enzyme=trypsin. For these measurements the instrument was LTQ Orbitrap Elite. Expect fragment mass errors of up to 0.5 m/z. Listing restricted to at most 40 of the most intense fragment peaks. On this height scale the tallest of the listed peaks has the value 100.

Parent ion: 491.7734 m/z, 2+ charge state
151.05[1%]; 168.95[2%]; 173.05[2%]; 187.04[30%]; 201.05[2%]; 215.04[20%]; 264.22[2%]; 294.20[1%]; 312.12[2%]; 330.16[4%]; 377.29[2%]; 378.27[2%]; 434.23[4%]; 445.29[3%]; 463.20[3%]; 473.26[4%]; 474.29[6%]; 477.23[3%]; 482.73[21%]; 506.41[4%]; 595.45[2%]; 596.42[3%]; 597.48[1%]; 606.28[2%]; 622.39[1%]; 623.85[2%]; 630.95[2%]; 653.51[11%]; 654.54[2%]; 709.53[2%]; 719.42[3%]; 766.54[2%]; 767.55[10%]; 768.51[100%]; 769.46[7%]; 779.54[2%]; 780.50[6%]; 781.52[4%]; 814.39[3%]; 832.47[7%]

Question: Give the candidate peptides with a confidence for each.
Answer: DVDFELIK[+4.0251]
Probability: 99%
Alternative assignments: none

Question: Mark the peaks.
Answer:
m/z 187.04: a2
m/z 215.04: b2
m/z 264.22: y2
m/z 330.16: b3
m/z 434.23: y7++
m/z 477.23: b4
m/z 482.73: precursor-H2O++
m/z 506.41: y4
m/z 606.28: b5
m/z 653.51: y5
m/z 654.54: y5 iso1
m/z 719.42: b6
m/z 768.51: y6
m/z 769.46: y6 iso1
m/z 814.39: b7-H2O
m/z 832.47: b7

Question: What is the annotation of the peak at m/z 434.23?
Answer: At m/z 434.23: y7++, corresponding to the last 7 residues (VDFELIK), charge 2+.